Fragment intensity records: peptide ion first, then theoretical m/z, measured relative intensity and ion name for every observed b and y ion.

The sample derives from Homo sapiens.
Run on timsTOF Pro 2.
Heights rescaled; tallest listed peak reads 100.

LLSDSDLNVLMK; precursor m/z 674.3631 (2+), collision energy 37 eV
604.35(34) y5
717.43(64) y6
744.38(100) b7
919.49(66) y8
1034.52(52) y9
1121.55(47) y10
1201.61(10) b11
1234.63(36) y11

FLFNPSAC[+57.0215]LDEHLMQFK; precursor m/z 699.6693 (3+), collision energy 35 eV
402.22(88) y6++
553.28(86) y4
696.33(65) y11++
739.84(93) y12++
772.86(65) b13++
788.37(74) y13++
803.42(73) y6
845.39(79) y14++
918.92(100) y15++
937.42(9) b8
975.47(44) y16++
1047.49(59) y8
1050.51(50) b9

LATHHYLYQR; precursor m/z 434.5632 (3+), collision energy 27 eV
371.70(9) y5++
466.24(90) y3
508.76(88) y7++
559.28(79) y8++
560.29(100) b5
579.32(60) y4
594.80(73) y9++
742.39(40) y5
879.45(76) y6

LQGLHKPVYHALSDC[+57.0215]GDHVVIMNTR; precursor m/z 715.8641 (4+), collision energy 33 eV
242.15(29) b2
299.17(31) b3
390.21(16) y3
412.26(16) b4
518.80(32) b9++
521.25(22) y4
571.29(28) y10++
587.33(46) b10++
622.85(36) b11++
634.33(10) y5
651.31(23) y11++
677.41(19) b6
679.39(25) b12++
733.40(100) y6
752.34(11) y13++
780.42(29) b14++
808.88(28) y14++
832.47(28) y7
844.40(27) y15++
873.53(12) b8
912.93(28) y16++
946.46(17) b17++
1014.99(3) b18++
1036.59(18) b9
1092.52(23) y19++

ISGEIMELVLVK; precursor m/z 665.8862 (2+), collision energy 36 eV
359.27(58) y3
387.19(100) b4
458.33(39) y4
500.27(55) b5
571.42(31) y5
631.31(75) b6
700.46(31) y6
760.35(34) b7
831.50(92) y7
944.58(65) y8
972.51(38) b9
1073.63(30) y9
1130.65(98) y10
1217.68(36) y11

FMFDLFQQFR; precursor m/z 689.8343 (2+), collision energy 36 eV
279.12(88) b2
322.19(16) y2
450.25(20) y3
541.21(27) b4
578.30(24) y4
654.30(24) b5
725.37(35) y5
801.36(30) b6
838.46(61) y6
929.42(17) b7
953.48(71) y7
1057.48(10) b8
1100.55(100) y8
1231.59(21) y9

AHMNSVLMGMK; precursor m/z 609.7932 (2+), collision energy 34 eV
209.10(100) b2
340.14(68) b3
579.30(47) y5
753.37(39) b7
765.40(51) y7
879.44(26) y8
1010.48(45) y9

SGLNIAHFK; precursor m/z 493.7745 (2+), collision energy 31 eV
294.18(41) y2
372.19(40) b4
431.24(45) y3
485.27(50) b5
502.28(86) y4
615.36(100) y5
693.37(36) b7
729.40(76) y6
842.49(58) y7
899.51(25) y8

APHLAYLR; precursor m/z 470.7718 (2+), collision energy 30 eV
306.16(27) b3
419.24(11) b4
451.27(9) y3
490.28(8) b5
522.30(59) y4
635.39(100) y5
653.34(14) b6
772.45(22) y6
869.50(12) y7

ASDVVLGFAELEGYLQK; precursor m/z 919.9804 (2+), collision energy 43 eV
373.17(89) b4
388.26(99) y3
472.24(79) b5
642.35(29) b7
737.38(62) y6
789.41(74) b8
860.45(82) b9
979.51(100) y8
989.49(23) b10
1050.55(56) y9
1254.64(46) y11

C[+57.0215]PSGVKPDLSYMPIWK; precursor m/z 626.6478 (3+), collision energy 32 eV
258.09(19) b2
272.17(8) y4++
333.19(100) y2
345.12(23) b3
363.68(28) b7++
402.14(22) b4
419.22(30) y6++
421.20(26) b8++
446.28(58) y3
462.74(27) y7++
477.74(25) b9++
501.21(36) b5
519.28(30) y8++
521.26(35) b10++
543.33(77) y4
602.79(38) b11++
625.32(52) y10++
629.31(29) b6
668.31(40) b12++
674.37(44) y5
689.37(26) y11++
716.83(21) b13++
726.36(13) b7
738.90(27) y12++
767.41(67) y13++
773.38(19) b14++
810.93(49) y14++
837.43(49) y6
841.39(28) b8
859.45(15) y15++
866.42(18) b15++
924.46(59) y7
954.47(5) b9
1037.55(20) y8
1041.50(20) b10
1152.58(9) y9
1204.57(10) b11
1249.63(15) y10
1335.61(10) b12